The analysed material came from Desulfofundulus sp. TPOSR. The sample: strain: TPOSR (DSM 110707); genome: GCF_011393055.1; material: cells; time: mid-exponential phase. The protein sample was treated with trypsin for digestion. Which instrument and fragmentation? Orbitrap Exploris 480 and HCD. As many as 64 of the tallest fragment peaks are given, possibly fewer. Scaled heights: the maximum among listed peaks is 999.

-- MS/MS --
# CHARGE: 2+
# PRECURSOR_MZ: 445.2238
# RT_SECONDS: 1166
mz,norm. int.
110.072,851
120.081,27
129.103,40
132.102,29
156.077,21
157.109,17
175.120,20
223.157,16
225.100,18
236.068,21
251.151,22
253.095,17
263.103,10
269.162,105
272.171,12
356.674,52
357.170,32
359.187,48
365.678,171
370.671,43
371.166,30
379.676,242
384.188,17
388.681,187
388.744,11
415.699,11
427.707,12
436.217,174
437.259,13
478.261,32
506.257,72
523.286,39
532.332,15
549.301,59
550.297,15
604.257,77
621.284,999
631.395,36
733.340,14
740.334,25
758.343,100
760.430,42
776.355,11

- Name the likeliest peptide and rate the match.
  RAMFDHL
Assignment confidence: 0.95

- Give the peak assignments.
  - 132.102: y1
- 269.162: y2
- 384.188: y3
- 733.340: y6
- 359.187: b3
- 506.257: b4
- 621.284: b5
- 758.343: b6
- 379.676: b6++
- 251.151: y2-H2O
- 604.257: b5-NH3
- 740.334: b6-H2O
- 370.671: b6-H2O++
- 371.166: b6-NH3++
- 478.261: a4
- 436.217: precursor-H2O++
- 225.100: int. DH-CO
- 253.095: int. DH
- 263.103: int. FD
- 110.072: imm H
- 120.081: imm F